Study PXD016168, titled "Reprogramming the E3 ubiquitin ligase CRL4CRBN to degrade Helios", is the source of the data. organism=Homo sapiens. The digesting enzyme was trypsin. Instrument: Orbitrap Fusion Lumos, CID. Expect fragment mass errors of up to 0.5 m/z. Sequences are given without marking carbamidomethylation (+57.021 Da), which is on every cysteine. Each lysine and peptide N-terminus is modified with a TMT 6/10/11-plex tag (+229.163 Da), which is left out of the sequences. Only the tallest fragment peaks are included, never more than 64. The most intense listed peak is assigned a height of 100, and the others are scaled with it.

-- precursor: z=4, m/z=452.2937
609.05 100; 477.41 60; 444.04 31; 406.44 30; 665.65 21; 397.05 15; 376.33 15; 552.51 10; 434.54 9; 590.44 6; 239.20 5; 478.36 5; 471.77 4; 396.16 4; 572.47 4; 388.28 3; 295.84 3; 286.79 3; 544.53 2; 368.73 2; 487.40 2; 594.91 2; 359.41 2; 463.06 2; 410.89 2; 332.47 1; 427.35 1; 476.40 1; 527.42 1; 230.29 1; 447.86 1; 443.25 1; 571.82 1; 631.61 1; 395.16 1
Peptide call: LLAHRPWLITK - 99%
PTMs: only the fixed ones
Molecular formula: C81[13C]8H146N20[15N]2O17
Precursor error: +0.6 ppm
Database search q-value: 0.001
Observed mass: 1805.146 Da
Order taken from the database: L1-W7
Annotated peaks:
239.20,y2 2+
295.84,y3 2+
376.33,y1
406.44,b8 3+
444.04,b9 3+
477.41,y2
478.36,y2 isotope
552.51,b7 2+
590.44,y3
609.05,b8 2+
665.65,b9 2+